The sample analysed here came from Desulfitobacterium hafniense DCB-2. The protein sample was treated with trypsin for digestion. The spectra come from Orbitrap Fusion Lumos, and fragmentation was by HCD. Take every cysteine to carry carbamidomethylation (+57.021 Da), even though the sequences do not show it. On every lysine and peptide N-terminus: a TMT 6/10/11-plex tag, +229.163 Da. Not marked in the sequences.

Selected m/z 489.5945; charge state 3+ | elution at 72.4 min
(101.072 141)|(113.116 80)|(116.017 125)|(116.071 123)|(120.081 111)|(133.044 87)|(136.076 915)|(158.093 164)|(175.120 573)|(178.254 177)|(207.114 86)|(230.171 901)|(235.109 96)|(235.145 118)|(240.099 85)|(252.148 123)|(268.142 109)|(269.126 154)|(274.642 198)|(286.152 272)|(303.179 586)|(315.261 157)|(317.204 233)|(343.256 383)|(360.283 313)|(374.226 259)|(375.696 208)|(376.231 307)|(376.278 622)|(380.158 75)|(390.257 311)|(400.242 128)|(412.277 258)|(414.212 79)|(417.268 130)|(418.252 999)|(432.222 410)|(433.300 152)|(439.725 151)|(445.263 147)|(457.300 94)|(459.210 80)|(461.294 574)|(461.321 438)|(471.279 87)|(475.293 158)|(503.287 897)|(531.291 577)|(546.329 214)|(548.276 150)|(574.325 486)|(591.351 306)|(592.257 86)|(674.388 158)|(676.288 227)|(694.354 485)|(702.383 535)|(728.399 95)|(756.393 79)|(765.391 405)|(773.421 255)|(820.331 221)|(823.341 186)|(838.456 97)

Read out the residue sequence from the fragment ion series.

For the precursor at m/z 489.5945 in charge state 3+, the neutral mass is 1465.762 Da.

y ladder (C-terminus first), start = water + proton (19.018):
y1 175.120: +156.102 = R
y2 303.179: +128.059 = Q
y3 432.222: +129.043 = E
y4 531.291: +99.069 = V
y5 694.354: +163.063 = Y
y6 765.391: +71.037 = A
Last y -> MH+ (whole peptide): 701.38 = unidentified residues

b series, read from the N-terminus, starting from a proton (1.007):
b1 343.256: +342.249 = L/I with the terminal +229.16
b2 503.287: +160.031 = C(+57.02)
b3 574.325: +71.038 = A
b4 702.383: +128.058 = Q
b5 773.421: +71.038 = A

Matched to LCAQAYVEQR, 1465.755 Da calc. Note that the steps do not separate L from I.

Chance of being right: 99%
Fragment matches:
175.120: y1
303.179: y2
432.222: y3
531.291: y4
694.354: y5
765.391: y6
343.256: b1
503.287: b2
574.325: b3
702.383: b4
773.421: b5
158.093: y1-NH3
286.152: y2-NH3
414.212: y3-H2O
756.393: b5-NH3
315.261: a1
475.293: a2
546.329: a3
674.388: a4
207.114: AY-CO internal
235.109: AY internal
101.072: Imm-Q
133.044: Imm-C(cam)
136.076: Imm-Y
230.171: tag ion